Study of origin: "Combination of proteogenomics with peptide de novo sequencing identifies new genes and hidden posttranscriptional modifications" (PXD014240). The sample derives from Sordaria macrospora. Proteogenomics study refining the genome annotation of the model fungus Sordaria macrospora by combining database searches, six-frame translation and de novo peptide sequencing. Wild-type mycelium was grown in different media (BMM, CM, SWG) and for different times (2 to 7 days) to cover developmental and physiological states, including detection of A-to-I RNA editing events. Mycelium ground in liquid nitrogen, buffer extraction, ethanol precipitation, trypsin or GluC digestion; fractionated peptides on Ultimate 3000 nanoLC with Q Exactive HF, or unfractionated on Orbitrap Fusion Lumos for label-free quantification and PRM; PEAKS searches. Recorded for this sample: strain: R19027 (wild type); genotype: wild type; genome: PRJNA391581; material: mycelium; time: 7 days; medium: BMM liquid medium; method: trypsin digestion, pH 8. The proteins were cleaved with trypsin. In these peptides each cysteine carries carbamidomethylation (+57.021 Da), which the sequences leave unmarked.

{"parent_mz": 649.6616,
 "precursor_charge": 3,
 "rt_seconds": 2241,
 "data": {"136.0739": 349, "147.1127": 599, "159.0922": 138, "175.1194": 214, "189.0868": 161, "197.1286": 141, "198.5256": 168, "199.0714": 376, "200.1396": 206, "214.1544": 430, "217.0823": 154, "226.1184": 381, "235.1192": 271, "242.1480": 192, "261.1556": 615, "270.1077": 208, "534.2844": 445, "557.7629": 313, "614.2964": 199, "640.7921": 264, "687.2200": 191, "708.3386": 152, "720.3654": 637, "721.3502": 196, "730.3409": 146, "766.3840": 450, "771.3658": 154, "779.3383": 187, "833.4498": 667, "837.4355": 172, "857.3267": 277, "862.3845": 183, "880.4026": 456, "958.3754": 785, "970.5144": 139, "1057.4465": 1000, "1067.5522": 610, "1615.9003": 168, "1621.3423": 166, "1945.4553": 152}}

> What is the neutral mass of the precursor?
In daltons, 1945.963, from (m/z − 1.00728) × 3.

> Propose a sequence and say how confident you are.
1. DTAKDTFTPHLMTQVNK, secure

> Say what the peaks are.
ion	m/z
y1+	147.1127
a2+	189.0868
b2-H2O+	199.0714
int AK	200.1396
b2+	217.0823
int PH	235.1192
y2+	261.1556
b3-H2O+	270.1077
y9++	534.2844
b10++	557.7629
b11++	614.2964
y6+	720.3654
b13-H2O++	721.3502
b13++	730.3409
y13++	766.3840
y7+	833.4498
b8-H2O+	862.3845
b8+	880.4026
y8+	970.5144
y9+	1067.5522

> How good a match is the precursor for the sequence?
The computed m/z is 649.6595; the error is therefore +3.2 ppm.

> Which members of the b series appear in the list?
b2, b8, b10, b11 and b13.

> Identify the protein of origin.
Minor extracellular protease vpr (SMACR_06677, A0A8S8ZWB8), residues 120 to 136.